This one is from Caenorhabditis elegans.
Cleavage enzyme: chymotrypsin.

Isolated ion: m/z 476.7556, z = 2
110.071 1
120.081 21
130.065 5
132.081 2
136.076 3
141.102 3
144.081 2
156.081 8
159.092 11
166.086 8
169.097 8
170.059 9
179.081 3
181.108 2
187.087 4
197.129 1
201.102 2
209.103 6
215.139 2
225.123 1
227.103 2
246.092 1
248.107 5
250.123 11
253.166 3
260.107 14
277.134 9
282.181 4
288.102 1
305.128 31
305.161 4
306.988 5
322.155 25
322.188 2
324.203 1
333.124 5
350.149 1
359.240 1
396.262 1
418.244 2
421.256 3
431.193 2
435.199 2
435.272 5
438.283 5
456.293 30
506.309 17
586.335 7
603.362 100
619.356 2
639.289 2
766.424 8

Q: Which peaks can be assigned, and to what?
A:
m/z 603.362: y(5)
m/z 322.155: a(2)
m/z 120.081: immonium F
m/z 506.309: y(4)
m/z 159.092: immonium W
m/z 166.086: y(1)
m/z 169.097: internal PA
m/z 766.424: y(6)
m/z 586.335: y(5)-NH3
m/z 435.272: y(3)
m/z 438.283: internal PAIR
m/z 305.161: y(2)-NH3
m/z 282.181: internal PAI
m/z 141.102: internal PA-CO
m/z 136.076: immonium Y
m/z 418.244: y(3)-NH3
m/z 322.188: y(2)
m/z 350.149: b(2)

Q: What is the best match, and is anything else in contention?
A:
1. WYPAIRF, 0.99

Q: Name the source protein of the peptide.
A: Cytochrome c oxidase subunit 4 (cox-4, Q9U329), residues 53 to 59.

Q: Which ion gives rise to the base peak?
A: m/z 603.362 is y(5): the last 5 residues (PAIRF), charge 1+.

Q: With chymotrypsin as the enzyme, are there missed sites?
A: Number missed: 1, directly after W1.